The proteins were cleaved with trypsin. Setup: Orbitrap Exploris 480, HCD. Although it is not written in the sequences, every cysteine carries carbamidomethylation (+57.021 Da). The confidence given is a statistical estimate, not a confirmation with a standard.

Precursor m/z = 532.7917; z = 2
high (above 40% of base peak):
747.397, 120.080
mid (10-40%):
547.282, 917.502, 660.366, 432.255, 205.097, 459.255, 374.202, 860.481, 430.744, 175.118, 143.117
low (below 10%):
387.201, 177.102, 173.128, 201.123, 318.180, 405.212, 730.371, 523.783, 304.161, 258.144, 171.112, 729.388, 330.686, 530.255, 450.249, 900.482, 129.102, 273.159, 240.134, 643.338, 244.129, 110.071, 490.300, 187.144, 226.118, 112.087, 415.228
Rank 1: FGISIDKER
How sure: 0.99
Elemental formula: C47H77N13O15 | Monoisotopic mass: 1063.5662 Da | Matched intensity: 98% | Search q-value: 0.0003 | Measured neutral mass: 1063.569 Da | Residues the ladder does not order: none
Ions assigned:
y6: 747.397
Imm-F: 120.080
y4: 547.282
y8: 917.502
y5: 660.366
y3: 432.255
b2: 205.097
y8^2+: 459.255
y6^2+: 374.202
y7: 860.481
y7^2+: 430.744
y1: 175.118
internal GI-28: 143.117
b4-18: 387.201
a2: 177.102
internal IS-28: 173.128
internal IS: 201.123
b3: 318.180
b4: 405.212
y6-17: 730.371
p-18^2+: 523.783
y2: 304.161
internal KE: 258.144
internal GI: 171.112
y6-18: 729.388
y5^2+: 330.686
y4-17: 530.255
y8-18^2+: 450.249
y8-17: 900.482
internal KE-18: 240.134
y5-17: 643.338
internal DK: 244.129
Imm-R-17: 112.087
y3-17: 415.228